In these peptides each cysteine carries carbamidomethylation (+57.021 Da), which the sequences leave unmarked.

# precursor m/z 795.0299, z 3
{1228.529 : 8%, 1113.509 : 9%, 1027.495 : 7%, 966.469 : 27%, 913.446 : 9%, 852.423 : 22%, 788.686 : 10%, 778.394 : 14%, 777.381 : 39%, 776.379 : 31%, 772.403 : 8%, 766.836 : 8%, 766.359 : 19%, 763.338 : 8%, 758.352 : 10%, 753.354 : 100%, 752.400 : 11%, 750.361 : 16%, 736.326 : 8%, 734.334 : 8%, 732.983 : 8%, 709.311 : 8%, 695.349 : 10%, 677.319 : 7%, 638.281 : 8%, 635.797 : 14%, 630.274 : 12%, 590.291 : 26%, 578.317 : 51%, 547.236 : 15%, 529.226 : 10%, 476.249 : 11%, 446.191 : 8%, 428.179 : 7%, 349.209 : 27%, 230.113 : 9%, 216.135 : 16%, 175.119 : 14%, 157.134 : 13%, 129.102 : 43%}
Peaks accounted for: 175.119 -> y1 +R; 476.249 -> y4 +TAE; 590.291 -> y5 +N; 753.354 -> y6 +Y; 852.423 -> y7 +V; 966.469 -> y8 +N; 1113.509 -> y9 +M[Oxidation]; 1228.529 -> y10 +D; 216.135 -> b2 +SK; 695.349 -> b6; 913.446 -> b8 +AF; 1027.495 -> b9 +N; 635.797 -> b11++ +QD; 709.311 -> b12++ +M[Oxidation]; 230.113 -> y4-NH3++; 736.326 -> y6-NH3
Candidate sequences: {"SKVNEHAFNQDM[Oxidation]NVYNTAER": "99%"}
Molecular formula: C99H151N31O36S; Explained intensity: 43%; Bond coverage: 12 of 19; Protein: Vitellogenin domain-containing protein (apobb.1, A0A8C4GX89); Protein positions: 1879-1898; Species: Dicentrarchus labrax

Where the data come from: Species sampled: Dicentrarchus labrax. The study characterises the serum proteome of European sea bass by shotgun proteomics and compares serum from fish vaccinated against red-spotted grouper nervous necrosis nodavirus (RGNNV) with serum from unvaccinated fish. The sample: material: blood serum. Cleavage enzyme: trypsin. Instrument for these spectra: Orbitrap Exploris 480.